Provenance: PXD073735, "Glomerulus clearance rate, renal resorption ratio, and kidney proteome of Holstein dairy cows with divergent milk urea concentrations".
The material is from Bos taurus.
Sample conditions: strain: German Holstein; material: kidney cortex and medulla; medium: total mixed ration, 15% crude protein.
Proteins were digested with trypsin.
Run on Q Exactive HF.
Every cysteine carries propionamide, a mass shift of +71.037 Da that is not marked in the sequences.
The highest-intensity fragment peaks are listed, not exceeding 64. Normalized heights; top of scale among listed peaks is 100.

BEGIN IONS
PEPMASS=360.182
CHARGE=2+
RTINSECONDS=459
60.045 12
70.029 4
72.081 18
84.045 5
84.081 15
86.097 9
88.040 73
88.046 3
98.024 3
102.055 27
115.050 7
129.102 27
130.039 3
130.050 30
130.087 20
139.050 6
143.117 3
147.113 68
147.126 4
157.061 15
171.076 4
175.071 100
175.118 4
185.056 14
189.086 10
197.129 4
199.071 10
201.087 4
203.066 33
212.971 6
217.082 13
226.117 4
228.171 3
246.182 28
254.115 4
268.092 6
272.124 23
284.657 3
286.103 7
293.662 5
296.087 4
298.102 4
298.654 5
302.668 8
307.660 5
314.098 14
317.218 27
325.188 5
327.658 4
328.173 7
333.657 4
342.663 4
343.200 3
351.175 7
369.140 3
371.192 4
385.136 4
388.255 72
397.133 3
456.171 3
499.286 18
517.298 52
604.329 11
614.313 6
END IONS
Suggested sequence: DSEAAVK - 99%
Chemical formula: C29H50N8O13
Calculated mass: 718.3497 Da
Explained intensity: 80%
Bonds covered: 6 of 6
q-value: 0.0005
Neutral mass: 718.349 Da
Residues the ladder does not order: none
Fragment annotation: 60.045 = imm S | 72.081 = imm V | 84.045 = imm E-H2O | 84.081 = imm K-NH3 | 88.040 = a1 | 102.055 = imm E | 129.102 = y1-H2O | 130.087 = y1-NH3 | 147.113 = y1 | 175.071 = a2 | 185.056 = b2-H2O | 189.086 = int. SE-CO | 199.071 = int. SE-H2O | 201.087 = int. EA | 203.066 = b2 | 217.082 = int. SE | 228.171 = y2-H2O | 246.182 = y2 | 254.115 = int. EAA-H2O | 272.124 = int. EAA | 293.662 = y6-H2O 2+ | 302.668 = y6 2+ | 314.098 = b3-H2O | 317.218 = y3 | 351.175 = prec-H2O 2+ | 371.192 = int. EAAV | 385.136 = b4-H2O | 388.255 = y4 | 456.171 = b5-H2O | 499.286 = y5-H2O | 517.298 = y5 | 604.329 = y6